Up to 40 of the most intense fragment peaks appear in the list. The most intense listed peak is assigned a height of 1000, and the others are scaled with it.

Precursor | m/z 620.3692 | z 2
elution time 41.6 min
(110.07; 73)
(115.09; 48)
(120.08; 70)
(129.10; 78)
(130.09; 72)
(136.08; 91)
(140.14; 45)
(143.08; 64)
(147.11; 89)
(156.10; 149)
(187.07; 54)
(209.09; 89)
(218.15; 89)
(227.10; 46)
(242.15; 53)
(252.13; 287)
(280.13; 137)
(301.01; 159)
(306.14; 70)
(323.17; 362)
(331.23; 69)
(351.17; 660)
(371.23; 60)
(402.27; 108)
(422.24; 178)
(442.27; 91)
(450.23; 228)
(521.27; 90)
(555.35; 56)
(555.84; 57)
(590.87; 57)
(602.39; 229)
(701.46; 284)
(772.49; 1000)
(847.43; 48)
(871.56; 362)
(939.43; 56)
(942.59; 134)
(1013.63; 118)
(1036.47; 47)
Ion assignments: y7 772.49 | b4-H2O 351.17 | y8 871.56 | y6 701.46 | y5 602.39 | b5-H2O 450.23 | b3-H2O 280.13 | y9 942.59 | y10 1013.63 | b6-H2O 521.27 | b2-H2O 209.09 | y1 147.11 | y2 218.15 | y1-H2O 129.10 | y1-NH3 130.09 | internal AA 143.08 | y4-NH3 371.23 | y11++ 555.84 | internal AAV 242.15 | internal AA-CO 115.09 | b2 227.10
Candidates, best first:
#1 EPAAVAVK(hib)AVAK (0.90)
PTMs: hydroxyisobutyrylation on K8
Chemical formula: C56H98N14O17
Theoretical neutral mass: 1238.7234 Da
Precursor mass error: +0.3 ppm
Share of listed intensity explained: 66%
Backbone bonds with an ion: 9 of 11
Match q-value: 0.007
Precursor neutral mass: 1238.724 Da
Stretches of unproven order: K8-V10

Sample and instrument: Sample organism: Frankliniella sp. BIOUG14947-G11. Sample details: material: whole insect; extract: anti-lactyllysine immunoaffinity enrichment. The protein sample was treated with trypsin for digestion. Fragmentation was carried out by HCD, with Q Exactive HF as the instrument.